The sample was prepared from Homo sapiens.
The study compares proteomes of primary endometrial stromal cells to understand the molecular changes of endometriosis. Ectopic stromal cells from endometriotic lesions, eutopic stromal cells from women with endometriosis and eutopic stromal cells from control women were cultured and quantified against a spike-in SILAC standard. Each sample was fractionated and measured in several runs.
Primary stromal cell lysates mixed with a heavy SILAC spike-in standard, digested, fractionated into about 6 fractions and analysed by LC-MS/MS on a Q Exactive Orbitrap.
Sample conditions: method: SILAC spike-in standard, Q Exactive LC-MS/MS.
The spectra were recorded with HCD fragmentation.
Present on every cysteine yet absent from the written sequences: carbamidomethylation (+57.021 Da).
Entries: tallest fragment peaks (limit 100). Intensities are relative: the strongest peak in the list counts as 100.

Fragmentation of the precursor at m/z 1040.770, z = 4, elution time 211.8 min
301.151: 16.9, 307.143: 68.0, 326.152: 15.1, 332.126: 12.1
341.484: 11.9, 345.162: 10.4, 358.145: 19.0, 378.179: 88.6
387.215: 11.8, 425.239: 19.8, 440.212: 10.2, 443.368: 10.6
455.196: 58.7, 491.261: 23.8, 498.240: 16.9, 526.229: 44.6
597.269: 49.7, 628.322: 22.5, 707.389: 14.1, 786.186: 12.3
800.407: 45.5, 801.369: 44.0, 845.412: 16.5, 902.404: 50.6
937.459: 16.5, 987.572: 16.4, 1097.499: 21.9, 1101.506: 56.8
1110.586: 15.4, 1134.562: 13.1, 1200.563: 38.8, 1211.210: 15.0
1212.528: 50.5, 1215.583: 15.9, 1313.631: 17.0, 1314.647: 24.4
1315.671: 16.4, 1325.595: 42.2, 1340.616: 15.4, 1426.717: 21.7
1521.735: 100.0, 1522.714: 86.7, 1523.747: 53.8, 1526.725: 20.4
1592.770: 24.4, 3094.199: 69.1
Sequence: PQEAAQFTSQVIILNHPGQISAGYSPVIDCHTAHIACK via the M+1 peak, medium
Observed mass: 4159.051 Da (M+1 peak)
Annotation: 307.143 [y2+]; 378.179 [y3+]; 425.239 [internal PVID]; 491.261 [y4+]; 628.322 [y5+]; 800.407 [y7+]; 937.459 [y8+]; 1097.499 [y9+]; 1212.528 [y10+]; 1325.595 [y11+]; 1521.735 [y13+]